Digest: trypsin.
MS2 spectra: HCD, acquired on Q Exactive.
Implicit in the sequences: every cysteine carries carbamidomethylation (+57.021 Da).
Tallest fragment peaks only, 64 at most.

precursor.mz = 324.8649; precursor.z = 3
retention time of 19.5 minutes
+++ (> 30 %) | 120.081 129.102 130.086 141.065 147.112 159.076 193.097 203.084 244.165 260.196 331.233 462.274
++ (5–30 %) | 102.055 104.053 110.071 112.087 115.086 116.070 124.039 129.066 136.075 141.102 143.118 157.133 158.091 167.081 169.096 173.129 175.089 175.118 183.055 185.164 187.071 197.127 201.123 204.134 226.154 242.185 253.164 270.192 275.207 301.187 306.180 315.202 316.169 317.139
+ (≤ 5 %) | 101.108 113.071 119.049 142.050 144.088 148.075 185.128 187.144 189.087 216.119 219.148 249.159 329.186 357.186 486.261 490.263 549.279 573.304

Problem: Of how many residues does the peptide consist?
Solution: A total of 8 residues.

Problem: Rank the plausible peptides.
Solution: KKNDNLLK
Probability correct: 99%

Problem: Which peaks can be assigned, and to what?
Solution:
147.112	y1
260.196	y2
187.144	y3^2
244.165	y4^2
129.102	b2^2
486.261	b4
130.086	y1-NH3
242.185	y2-H2O
101.108	a1

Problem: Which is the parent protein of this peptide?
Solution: POTE ankyrin domain family member J (POTEJ, P0CG39, Homo sapiens), residues 648 to 655 (other genes whose proteins hold it: 2).

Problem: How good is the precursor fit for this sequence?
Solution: Theoretical m/z 324.8661; mass error -3.6 ppm.